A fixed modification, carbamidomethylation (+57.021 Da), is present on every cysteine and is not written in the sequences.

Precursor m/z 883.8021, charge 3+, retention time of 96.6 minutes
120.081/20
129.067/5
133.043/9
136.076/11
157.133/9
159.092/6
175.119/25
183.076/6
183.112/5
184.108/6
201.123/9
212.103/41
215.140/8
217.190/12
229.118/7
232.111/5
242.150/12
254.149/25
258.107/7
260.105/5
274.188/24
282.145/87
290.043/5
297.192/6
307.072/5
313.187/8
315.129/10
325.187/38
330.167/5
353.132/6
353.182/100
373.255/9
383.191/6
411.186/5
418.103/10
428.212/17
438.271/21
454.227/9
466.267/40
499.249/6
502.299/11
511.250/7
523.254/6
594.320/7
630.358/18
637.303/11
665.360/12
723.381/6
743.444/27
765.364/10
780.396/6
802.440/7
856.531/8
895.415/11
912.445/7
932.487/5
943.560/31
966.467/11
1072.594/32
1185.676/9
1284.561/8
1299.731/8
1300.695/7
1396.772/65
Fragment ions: y1+ = 175.119 | y2+ = 274.188 | y3+ = 373.255 | y4+ = 502.299 | y5+ = 630.358 | y6+ = 743.444 | y7+ = 856.531 | y8+ = 943.560 | y9+ = 1072.594 | y10+ = 1185.676 | y11+ = 1299.731 | y12+ = 1396.772 | b2+ = 183.076 | b3+ = 282.145 | b4+ = 353.182 | b5+ = 466.267 | b6+ = 594.320 | b7+ = 665.360 | b8+ = 780.396 | a3+ = 254.149 | a4+ = 325.187 | a5+ = 438.271 | internal SL-H2O = 183.112 | internal PN-CO = 184.108 | internal SL = 201.123 | internal PN = 212.103 | internal LT = 215.140 | internal DL = 229.118 | internal CV-CO = 232.111 | internal IQ = 242.150 | internal QE = 258.107 | internal CV = 260.105 | internal AIQ = 313.187 | internal QAD = 315.129 | internal DLT = 330.167 | internal IQAD = 428.212 | internal PNIE = 454.227 | immonium C(cam) = 133.043
Leading candidate: [-17.0265]-QAVAIQADLTCVPNIESLIQEVVR
Match probability: 99%
PTMs: cyclisation to pyroglutamate on the N-terminus | Precursor error: +0.0 ppm | Share of listed intensity explained: 79% | Bond coverage: 19 of 23 | Protein match: Hydroxynaphthalene reductase arp2 (arp2, E9QUT3) | Protein positions: 63-86 | Stretches of unproven order: Q1-A2, L9-V12

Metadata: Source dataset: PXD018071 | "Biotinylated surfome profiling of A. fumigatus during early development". Sample: Aspergillus fumigatus CEA10. Recorded for this sample: strain: CEA10; extract: SDS buffer extract. The digest was prepared with trypsin. Spectra from Q Exactive HF.